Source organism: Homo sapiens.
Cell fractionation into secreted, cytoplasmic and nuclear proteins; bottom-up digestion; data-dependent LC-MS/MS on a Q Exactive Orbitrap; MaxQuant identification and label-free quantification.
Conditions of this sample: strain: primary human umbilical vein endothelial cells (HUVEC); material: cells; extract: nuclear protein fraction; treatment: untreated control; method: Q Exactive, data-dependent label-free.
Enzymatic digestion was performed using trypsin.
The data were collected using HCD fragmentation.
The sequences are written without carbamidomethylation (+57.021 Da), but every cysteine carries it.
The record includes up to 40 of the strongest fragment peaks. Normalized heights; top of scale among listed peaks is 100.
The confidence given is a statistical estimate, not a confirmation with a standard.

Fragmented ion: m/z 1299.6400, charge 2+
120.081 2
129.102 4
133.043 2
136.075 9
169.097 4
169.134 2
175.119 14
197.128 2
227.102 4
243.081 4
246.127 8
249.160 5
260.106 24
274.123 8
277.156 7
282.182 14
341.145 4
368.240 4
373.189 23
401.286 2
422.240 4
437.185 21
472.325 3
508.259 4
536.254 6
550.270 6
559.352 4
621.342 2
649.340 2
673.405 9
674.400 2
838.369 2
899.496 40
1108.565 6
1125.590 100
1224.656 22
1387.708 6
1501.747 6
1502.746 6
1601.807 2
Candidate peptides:
#1 VCLYLTSCVN(deam)YVPEPENSALLR, probability 0.70
#2 VCLYLTSCVNYVPEPENSALLR with an M+1 precursor, probability 0.30
Either deamidation, or the instrument picked a heavier isotope.
Protein: 26S proteasome non-ATPase regulatory subunit 2 (PSMD2, Q13200)
Protein positions: 229-250
Organism: Homo sapiens
Measured neutral mass: 2597.265 Da
Ions assigned, assuming the first:
133.04,imm. C(cam)
136.08,imm. Y
169.13,internal VP-CO
175.12,y1
197.13,internal VP
227.10,internal PE
246.13,internal CL-CO
249.16,internal LY-CO
260.11,b2
274.12,internal CL
277.16,internal LY
341.15,internal PEN
373.19,b3
401.29,y3
437.19,internal CLY
472.33,y4
508.26,a4
536.25,b4
550.27,internal CLYL
559.35,y5
621.34,a5
649.34,b5
673.41,y6
899.50,y8
1108.57,y10-NH3
1125.59,y10
1224.66,y11
1387.71,y12
1502.75,y13
1601.81,y14